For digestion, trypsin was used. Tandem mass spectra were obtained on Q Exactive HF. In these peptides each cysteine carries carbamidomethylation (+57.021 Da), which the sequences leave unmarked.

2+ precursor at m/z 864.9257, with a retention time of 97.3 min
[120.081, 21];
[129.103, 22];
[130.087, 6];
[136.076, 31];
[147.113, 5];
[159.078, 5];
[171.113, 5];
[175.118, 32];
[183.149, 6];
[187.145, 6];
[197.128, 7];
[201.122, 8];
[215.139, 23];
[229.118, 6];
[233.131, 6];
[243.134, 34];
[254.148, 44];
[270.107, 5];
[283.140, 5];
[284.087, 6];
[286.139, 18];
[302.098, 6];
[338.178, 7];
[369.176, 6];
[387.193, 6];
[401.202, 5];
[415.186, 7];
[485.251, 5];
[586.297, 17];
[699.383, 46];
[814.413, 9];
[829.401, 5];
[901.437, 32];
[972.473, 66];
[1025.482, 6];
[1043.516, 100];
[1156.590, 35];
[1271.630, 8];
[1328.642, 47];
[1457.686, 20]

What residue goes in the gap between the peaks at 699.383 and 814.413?
The interval measures 115.030 and matches aspartate (D), residue mass 115.027.

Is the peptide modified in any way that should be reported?
Modifications to report: none.

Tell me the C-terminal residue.
Arginine [R].

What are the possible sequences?
  GTLEGDIAASDITFYR - confident

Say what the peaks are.
y1 at 175.118, y2 at 338.178, y3 at 485.251, y4 at 586.297, y5 at 699.383, y6 at 814.413, y7 at 901.437, y8 at 972.473, y9 at 1043.516, y10 at 1156.590, y11 at 1271.630, y12 at 1328.642, y13 at 1457.686, b2 at 159.078, b4 at 401.202, b3-H2O at 254.148, internal-TL-CO at 187.145, internal-TL-H2O at 197.128, internal-DI-CO at 201.122, internal-TL at 215.139, internal-DI at 229.118, internal-LE at 243.134, internal-EGD-H2O at 284.087, internal-GDI at 286.139, internal-EGD at 302.098, internal-ASDI at 387.193, internal-LEGD at 415.186, immonium F at 120.081, immonium Y at 136.076

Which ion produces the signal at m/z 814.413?
The annotation at m/z 814.413 is y6, which stands for the last 6 residues (DITFYR), charge 1+.

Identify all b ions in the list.
b2 and b4.

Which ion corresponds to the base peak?
The signal at m/z 1043.516 is annotated y9: the last 9 residues (AASDITFYR), charge 1+.